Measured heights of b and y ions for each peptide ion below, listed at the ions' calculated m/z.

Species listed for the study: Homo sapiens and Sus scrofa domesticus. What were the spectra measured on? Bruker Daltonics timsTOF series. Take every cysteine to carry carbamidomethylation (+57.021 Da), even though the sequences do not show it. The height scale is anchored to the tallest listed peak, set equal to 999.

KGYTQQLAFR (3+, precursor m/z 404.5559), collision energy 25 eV
322.187 361 y2
349.187 712 b3
393.224 592 y3
450.235 629 b4
506.309 999 y4
578.293 888 b5
634.367 351 y5
706.352 389 b6

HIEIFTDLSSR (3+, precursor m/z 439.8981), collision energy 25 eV
349.183 961 y3
380.193 999 b3
462.267 467 y4
493.277 327 b4
577.294 579 y5
640.345 318 b5
678.342 364 y6
825.410 598 y7
856.420 765 b7

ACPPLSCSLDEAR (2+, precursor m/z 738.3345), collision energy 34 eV
490.226 959 y4
539.265 864 b5
690.342 837 y6
937.404 999 y8
1050.488 716 y9
1147.541 594 y10
1244.594 864 y11

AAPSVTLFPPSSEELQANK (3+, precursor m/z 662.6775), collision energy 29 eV
460.251 118 y4
573.336 196 y5
600.299 999 y11++
640.366 86 b7
673.833 250 y12++
702.378 147 y6
730.375 130 y13++
780.899 233 y14++
787.435 216 b8
831.421 121 y7
884.488 121 b9
918.453 202 y8
922.475 121 y17++
1005.485 121 y9
1102.537 29 y10
1199.590 158 y11

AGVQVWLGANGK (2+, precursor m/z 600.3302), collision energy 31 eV
228.134 717 b3
318.177 656 y3
356.193 726 b4
446.236 474 y5
455.261 999 b5
559.320 444 y6
641.341 363 b6
745.399 919 y7
754.425 636 b7
844.468 605 y8
1128.616 424 y11

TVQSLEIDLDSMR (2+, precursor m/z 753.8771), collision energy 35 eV
329.182 661 b3
393.191 389 y3
416.214 463 b4
508.218 999 y4
529.298 411 b5
621.302 551 y5
658.341 389 b6
736.329 889 y6
771.425 323 b7
849.413 816 y7
886.452 198 b8
978.456 668 y8
1091.540 639 y9
1178.572 382 y10
1306.631 404 y11

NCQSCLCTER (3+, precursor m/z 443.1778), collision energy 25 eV
275.081 349 b2
304.162 290 y2
405.209 282 y3
490.171 498 b4
565.240 999 y4
650.202 302 b5
678.324 212 y5
838.355 247 y6

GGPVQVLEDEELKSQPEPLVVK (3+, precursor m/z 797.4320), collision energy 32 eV
311.171 588 b4
391.245 774 y7++
439.230 81 b5
538.298 508 b6
555.386 451 y5
562.837 532 y10++
651.382 604 b7
684.429 717 y6
780.425 330 b8
781.482 411 y7
805.407 403 b15++
805.935 395 y14++
870.457 443 y15++
918.455 508 b17++
926.999 999 y16++
976.533 532 y17++
1040.562 548 y18++
1090.096 548 y19++
1122.592 330 b21++
1124.667 403 y10
1366.794 72 y12

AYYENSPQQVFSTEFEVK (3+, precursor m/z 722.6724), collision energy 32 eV
246.181 570 y2
375.224 298 y3
376.695 456 y6++
398.171 491 b3
522.292 657 y4
527.214 543 b4
607.309 587 y10++
641.257 999 b5
651.335 631 y5
719.864 876 y12++
728.289 604 b6
752.383 473 y6
839.415 902 y7
953.400 219 b8
966.455 464 y16++
986.483 570 y8
1081.458 552 b9
1085.551 333 y9
1180.527 245 b10
1213.610 473 y10

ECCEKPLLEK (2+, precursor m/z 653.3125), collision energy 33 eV
290.081 999 b2
450.111 882 b3
502.324 510 y4
599.376 446 y5
727.471 808 y6
856.514 712 y7
1016.544 744 y8
1030.470 244 b8

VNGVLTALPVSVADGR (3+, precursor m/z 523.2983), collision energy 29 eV
271.140 686 b3
347.167 380 y3
400.717 492 y8++
418.204 485 y4
517.273 455 y5
584.340 634 b6
604.305 999 y6
655.377 395 b7
703.373 656 y7
800.426 701 y8

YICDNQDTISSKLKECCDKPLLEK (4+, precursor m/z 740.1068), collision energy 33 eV
277.155 554 b2
437.185 251 b3
502.324 309 y4
552.212 161 b4
581.783 522 y9++
599.376 393 y5
666.255 593 b5
710.352 567 y11++
727.471 64 y6
842.498 303 y7
917.974 322 y15++
974.516 400 y16++
1025.040 999 y17++
1082.553 303 y18++